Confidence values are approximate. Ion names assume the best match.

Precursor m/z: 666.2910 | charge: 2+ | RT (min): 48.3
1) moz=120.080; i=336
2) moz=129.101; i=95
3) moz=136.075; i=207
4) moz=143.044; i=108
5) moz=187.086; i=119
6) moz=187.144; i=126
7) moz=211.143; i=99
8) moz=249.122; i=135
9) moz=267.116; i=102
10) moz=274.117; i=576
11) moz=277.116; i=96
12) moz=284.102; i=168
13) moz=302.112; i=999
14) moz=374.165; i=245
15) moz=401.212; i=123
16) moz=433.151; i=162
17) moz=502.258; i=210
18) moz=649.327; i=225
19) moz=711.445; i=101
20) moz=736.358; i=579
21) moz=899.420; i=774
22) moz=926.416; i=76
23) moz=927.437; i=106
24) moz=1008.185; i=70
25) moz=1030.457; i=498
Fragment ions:
ion	m/z
F immonium	120.080
Y immonium	136.075
int. FT	249.122
a2	274.117
b2-H2O	284.102
b2	302.112
y3	401.212
b3	433.151
y4	502.258
y5	649.327
y6	736.358
y7	899.420
y8	1030.457
Matches:
* DWMYSFTPER, probability 0.99
PTMs: none
Matched intensity: 79%
Backbone bonds with an ion: 6 of 9
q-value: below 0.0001
Protein match: Non-structural maintenance of chromosomes element 4 (CELE_F14H3.6, O45367)
Protein positions: 51-60
Taxon: Caenorhabditis elegans

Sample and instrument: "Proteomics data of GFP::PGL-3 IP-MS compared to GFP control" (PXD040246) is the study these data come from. Species sampled: Caenorhabditis elegans. Experimental condition: material: embryos; treatment: heat stress (26 °C); extract: GFP-Trap immunoprecipitation. Digestion enzyme: trypsin. Instrument: Orbitrap Exploris 480; fragmentation: HCD.